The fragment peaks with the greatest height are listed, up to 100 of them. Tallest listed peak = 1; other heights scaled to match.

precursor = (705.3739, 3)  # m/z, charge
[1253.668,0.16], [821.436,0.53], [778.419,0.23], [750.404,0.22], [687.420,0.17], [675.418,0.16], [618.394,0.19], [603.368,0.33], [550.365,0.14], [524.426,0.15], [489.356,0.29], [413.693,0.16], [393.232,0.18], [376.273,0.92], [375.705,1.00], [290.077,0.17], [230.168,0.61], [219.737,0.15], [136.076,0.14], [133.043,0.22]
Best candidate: [TMT6plex]-YPLM[Oxidation]ALC[Carbamidomethyl]ELC[Carbamidomethyl]EIK[TMT6plex] [0.99]
Elemental formula: C88[13C]8H158N18[15N]2O26S3 | Theoretical neutral mass: 2113.1027 Da | Intensity explained: 66% | Stretches of unproven order: P2-L3, L6-L9
Peak labels: C(cam) immonium (133.043); Y immonium (136.076); cleaved tag (230.168); C[Carbamidomethyl]E internal (290.077); y1 (376.273); b1 (393.232); y2 (489.356); b3 (603.368); y3 (618.394); b4 (750.404); y4 (778.419); b5 (821.436)

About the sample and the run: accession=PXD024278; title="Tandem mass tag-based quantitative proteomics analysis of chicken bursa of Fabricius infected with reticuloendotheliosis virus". The biological source of the sample is Gallus gallus. Sample details: strain: specific-pathogen-free chicken; material: bursa of Fabricius; fraction: 8. The proteins underwent trypsin digestion. Instrument: Q Exactive Plus, HCD.